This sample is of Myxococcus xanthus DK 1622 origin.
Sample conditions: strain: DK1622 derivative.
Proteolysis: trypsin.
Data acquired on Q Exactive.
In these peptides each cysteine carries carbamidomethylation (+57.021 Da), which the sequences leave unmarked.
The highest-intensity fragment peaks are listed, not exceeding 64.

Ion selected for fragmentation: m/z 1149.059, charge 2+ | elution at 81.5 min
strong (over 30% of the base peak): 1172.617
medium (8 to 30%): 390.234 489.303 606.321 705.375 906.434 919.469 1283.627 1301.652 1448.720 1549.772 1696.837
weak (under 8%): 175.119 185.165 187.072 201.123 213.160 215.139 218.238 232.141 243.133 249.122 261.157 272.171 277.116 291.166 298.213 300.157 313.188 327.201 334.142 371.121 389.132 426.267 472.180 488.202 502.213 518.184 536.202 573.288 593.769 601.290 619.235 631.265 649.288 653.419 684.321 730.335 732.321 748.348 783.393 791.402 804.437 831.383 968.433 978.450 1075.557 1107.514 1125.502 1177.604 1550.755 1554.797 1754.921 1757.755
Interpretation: LVSDGEFTFEPGVDVTDVGSVK
Certainty: almost certain
PTMs: none
Chemical formula: C102H157N23O37
Calculated monoisotopic mass: 2296.1111 Da
Fragment ions: a2 (185.165), internal GE (187.072), internal VT (201.123), b2 (213.160), internal FT (249.122), internal EF (277.116), internal SDGE (389.132), y4 (390.234), y5 (489.303), a6 (573.288), b6 (601.290), y7 (705.375), b7-H2O (730.335), b7 (748.348), y8 (804.437), b8-H2O (831.383), y9 (919.469), b9-H2O (978.450), y11 (1075.557), b10-H2O (1107.514), b10 (1125.502), y12 (1172.617), y13-H2O (1283.627), y13 (1301.652), y14 (1448.720), y15 (1549.772), y16 (1696.837)